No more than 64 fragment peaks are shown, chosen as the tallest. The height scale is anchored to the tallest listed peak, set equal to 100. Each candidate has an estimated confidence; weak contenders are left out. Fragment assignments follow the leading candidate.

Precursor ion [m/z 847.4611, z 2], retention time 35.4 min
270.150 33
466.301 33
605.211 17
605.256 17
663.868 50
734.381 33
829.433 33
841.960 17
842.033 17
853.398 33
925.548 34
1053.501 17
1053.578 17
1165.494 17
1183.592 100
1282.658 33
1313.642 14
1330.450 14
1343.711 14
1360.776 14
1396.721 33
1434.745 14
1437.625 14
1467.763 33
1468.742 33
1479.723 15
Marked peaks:
734.38,y13²⁺
1183.59,y10
1282.66,y11
1396.72,y12
1434.75,b13
1467.76,y13
Potential peptides:
  LLANVEENFSGFLLK	fairly confident, 90%
Formula: C79H124N18O23; Monoisotopic mass: 1692.9087 Da; Error: -0.6 ppm; Matched intensity: 35%; Backbone bonds with an ion: 5 of 14; Order not fixed by the main ion series: E6-L13, L14-K15

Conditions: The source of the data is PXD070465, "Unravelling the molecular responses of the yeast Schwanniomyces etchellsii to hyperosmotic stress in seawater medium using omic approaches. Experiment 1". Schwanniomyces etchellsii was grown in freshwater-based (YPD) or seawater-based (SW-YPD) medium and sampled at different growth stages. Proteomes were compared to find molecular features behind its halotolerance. Proteins were subjected to digestion with trypsin. Tandem mass spectra were obtained on TripleTOF 6600+.